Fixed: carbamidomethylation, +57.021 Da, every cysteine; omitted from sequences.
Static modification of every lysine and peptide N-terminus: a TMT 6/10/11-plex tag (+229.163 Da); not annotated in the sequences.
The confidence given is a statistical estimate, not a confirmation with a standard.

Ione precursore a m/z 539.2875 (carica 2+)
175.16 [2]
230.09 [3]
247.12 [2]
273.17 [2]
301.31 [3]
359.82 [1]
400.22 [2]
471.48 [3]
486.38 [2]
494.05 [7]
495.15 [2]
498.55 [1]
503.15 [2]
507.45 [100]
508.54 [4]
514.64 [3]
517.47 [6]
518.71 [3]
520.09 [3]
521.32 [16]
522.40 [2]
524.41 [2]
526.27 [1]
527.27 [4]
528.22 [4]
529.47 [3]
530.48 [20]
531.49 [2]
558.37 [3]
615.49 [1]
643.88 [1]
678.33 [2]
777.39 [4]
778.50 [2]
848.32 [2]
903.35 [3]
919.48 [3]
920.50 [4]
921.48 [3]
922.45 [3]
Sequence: AVASGCQR (high)
Molecular formula: C40[13C]4H77N14[15N]O14S; Precursor mass error: +0.4 ppm; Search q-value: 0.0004; Protein match: Complement C1q tumor necrosis factor-related protein 6 (C1QTNF6, Q9BXI9); Position in protein: 51-58; Measured neutral mass: 1076.560 Da; Order not shown by the fragments: V2-A3, G5-Q7
Peak labels: 175.16 y1; 520.09 y4; 777.39 y7; 301.31 b1; 471.48 b3; 558.37 b4; 903.35 b7; 530.48 p-H2O++; 778.50 y7 M+1

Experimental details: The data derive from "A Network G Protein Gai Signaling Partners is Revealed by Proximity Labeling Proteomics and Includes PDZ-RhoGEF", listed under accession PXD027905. The sample was sourced from Homo sapiens. Digested with trypsin. The instrument was Orbitrap Fusion, and the fragmentation method was CID. Fragment m/z values are accurate only to about 0.5.